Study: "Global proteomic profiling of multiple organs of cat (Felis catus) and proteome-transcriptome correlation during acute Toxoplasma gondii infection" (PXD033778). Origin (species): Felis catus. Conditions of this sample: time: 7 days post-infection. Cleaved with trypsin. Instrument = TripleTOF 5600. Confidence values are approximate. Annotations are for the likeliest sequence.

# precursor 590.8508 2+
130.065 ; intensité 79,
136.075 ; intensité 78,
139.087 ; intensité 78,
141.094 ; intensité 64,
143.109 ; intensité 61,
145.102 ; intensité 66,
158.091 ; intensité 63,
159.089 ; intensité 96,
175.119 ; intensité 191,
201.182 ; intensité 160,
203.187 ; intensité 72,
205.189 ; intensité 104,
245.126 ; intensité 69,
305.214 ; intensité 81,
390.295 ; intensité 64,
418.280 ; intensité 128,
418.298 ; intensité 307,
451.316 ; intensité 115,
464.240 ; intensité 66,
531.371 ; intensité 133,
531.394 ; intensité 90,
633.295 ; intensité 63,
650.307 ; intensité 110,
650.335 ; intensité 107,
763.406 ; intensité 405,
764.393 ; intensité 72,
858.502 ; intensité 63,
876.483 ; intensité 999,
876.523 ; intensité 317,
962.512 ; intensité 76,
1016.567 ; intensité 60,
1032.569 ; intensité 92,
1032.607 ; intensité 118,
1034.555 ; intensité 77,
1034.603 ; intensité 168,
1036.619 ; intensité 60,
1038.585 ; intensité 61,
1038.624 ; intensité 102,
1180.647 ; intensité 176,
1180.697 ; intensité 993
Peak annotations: 158.09 [y1-NH3], 159.09 [immonium W], 175.12 [y1], 245.13 [y2-NH3], 305.21 [tag ion], 390.30 [a1], 418.30 [b1], 464.24 [y4], 531.37 [b2], 633.30 [y5-NH3], 650.34 [y5], 763.41 [y6], 1180.70 [prec]
ID: [iTRAQ8plex]-LLWTTSR
Confidence: highly likely, 95%
Not ruled out: nothing close
Modified residues: an iTRAQ 8-plex tag on the N-terminus
Cleavages seen: 4 of 6